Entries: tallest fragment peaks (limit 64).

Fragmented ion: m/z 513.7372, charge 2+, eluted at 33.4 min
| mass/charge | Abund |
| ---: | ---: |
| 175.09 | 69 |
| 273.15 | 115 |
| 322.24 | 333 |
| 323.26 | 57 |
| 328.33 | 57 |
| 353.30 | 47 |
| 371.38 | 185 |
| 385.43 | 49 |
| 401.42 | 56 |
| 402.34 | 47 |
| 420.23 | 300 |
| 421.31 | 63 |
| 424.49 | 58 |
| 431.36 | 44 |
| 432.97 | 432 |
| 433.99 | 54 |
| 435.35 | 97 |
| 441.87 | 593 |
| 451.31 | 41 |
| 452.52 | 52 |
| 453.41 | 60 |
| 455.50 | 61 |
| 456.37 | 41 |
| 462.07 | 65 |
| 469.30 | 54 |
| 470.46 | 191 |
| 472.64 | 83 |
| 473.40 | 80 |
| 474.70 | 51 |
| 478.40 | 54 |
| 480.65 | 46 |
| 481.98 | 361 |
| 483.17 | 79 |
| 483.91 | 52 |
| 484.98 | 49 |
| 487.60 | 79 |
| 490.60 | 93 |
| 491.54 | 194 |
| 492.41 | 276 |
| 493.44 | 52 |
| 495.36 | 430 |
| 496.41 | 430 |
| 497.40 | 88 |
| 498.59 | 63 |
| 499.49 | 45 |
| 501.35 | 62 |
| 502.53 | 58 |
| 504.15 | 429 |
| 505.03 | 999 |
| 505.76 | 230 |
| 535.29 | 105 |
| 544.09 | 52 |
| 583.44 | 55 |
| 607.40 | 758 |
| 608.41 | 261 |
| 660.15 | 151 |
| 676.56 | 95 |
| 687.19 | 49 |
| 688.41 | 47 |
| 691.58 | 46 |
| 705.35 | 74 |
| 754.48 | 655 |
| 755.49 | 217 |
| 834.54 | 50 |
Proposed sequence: SGQM[+15.9949]N[+0.9840]GLFR
Match probability: 99%
Lower-ranked matches: none found
Molecular formula: C42H67N13O15S
Theoretical neutral mass: 1025.4600 Da
Error: -0.2 ppm
Matched intensity: 50%
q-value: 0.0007
From protein: Threonine--tRNA ligase (thrS, A0A1M6AUL9)
Protein's organism: Butyrivibrio fibrisolvens
Residues the ladder does not order: none
Annotation: [(175.09, "y1"), (273.15, "b3"), (322.24, "y2"), (420.23, "b4"), (421.31, "b4 iso1"), (435.35, "y3"), (441.87, "y7^2+"), (470.46, "y8^2+"), (492.41, "y4"), (493.44, "y4 iso1"), (505.03, "parent-H2O^2+"), (535.29, "b5"), (607.40, "y5"), (608.41, "y5 iso1"), (705.35, "b7"), (754.48, "y6"), (755.49, "y6 iso1")]

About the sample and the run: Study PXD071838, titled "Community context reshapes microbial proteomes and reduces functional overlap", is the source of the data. Proteins were subjected to digestion with trypsin. The data were collected using CID fragmentation. Fragment m/z values are accurate only to about 0.5.